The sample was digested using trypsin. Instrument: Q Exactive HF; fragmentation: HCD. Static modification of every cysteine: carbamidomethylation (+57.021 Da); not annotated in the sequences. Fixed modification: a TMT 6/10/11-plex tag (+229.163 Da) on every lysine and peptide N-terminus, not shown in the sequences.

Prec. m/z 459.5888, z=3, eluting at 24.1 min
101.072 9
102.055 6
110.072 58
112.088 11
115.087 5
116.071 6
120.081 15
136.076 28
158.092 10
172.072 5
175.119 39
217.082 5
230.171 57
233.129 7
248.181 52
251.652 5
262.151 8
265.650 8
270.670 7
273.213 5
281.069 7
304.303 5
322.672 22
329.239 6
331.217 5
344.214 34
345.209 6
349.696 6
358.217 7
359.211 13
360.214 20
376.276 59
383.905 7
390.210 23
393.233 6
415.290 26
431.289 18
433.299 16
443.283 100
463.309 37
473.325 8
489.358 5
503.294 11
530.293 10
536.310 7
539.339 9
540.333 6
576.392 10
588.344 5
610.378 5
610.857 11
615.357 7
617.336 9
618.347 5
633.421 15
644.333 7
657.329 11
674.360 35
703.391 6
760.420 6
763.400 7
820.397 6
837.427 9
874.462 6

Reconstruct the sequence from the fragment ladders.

Precursor record: m/z 459.5888 | charge 3+ | neutral mass 1375.745 Da.

y series, C-terminal end first, starting from the mass of water plus a proton (19.018):
y1 175.119: +156.101 = R
y2 262.151: +87.032 = S
y3 390.210: +128.059 = Q
y4 503.294: +113.084 = L/I
y5 617.336: +114.042 = N
y6 674.360: +57.024 = G
y7 837.427: +163.067 = Y
End of the y ladder to MH+: 539.32 = an unassigned stretch

Series: b; read from: N-terminus; start: a proton (1.007):
b1 344.214: +343.207 = N with the terminal +229.16
b2 443.283: +99.069 = V
b3 540.333: +97.050 = P
b4 703.391: +163.058 = Y
b5 760.420: +57.029 = G
b6 874.462: +114.042 = N

The assignment is NVPYGNIQSR, and calculation gives its mass as 1375.741 Da. The steps do not tell L from I, so the letters chosen there are not shown by the ladders.

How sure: almost certain, 99%
Fragment assignments: b2 = 443.28, tag ion = 230.17, y1 = 175.12, y6 = 674.36, b1 = 344.21, immonium Y = 136.08, a2 = 415.29, y3 = 390.21, y4 = 503.29, y6-NH3 = 657.33, immonium R-NH3 = 112.09, y1-NH3 = 158.09, immonium Q = 101.07, y7 = 837.43, y5 = 617.34, y2 = 262.15, b6 = 874.46, y7-NH3 = 820.40, b4 = 703.39, b3 = 540.33, b5 = 760.42